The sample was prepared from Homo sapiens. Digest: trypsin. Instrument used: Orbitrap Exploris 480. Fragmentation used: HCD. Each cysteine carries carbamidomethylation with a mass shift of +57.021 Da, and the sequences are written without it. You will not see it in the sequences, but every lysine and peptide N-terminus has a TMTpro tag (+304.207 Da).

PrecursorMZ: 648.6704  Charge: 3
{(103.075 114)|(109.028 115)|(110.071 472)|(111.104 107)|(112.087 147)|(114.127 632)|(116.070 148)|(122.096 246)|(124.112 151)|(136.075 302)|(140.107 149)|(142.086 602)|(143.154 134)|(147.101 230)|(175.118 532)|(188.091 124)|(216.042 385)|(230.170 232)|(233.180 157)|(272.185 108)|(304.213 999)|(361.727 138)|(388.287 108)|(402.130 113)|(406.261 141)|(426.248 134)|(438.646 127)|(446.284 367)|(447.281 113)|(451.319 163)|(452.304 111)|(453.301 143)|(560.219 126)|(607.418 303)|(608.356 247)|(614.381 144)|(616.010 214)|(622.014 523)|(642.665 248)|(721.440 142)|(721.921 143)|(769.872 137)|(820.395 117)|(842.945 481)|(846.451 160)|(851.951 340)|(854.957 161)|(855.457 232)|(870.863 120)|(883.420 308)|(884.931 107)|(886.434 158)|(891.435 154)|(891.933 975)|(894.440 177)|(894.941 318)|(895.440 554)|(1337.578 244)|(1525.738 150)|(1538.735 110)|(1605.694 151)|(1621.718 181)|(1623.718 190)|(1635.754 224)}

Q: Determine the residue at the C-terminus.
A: Arginine, written R.

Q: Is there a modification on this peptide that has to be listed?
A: Yes - phosphorylation on Y5.

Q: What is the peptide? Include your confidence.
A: TTTIY[Phospho]EEDKR
Posterior probability: 0.99

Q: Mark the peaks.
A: 112.087 imm R-17; 136.075 imm Y; 175.118 y1; 216.042 imm Y(ph); 304.213 y2(2+); 361.727 y3(2+); 406.261 b1; 426.248 y4(2+); 607.418 y2; 608.356 b3; 616.010 parent-98(3+); 642.665 parent-18(3+); 721.440 b4; 769.872 y9(2+); 1337.578 b8; 1538.735 y9

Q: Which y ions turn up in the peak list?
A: y1, y2, y3, y4 and y9.

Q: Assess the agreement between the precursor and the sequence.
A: The m/z should be 648.6705 in theory, so the error is -0.2 ppm.

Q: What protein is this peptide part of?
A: Kinesin-like protein KIF23 (KIF23, Q02241), residues 578 to 587.

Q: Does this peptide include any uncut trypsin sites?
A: 1 skipped, after K9.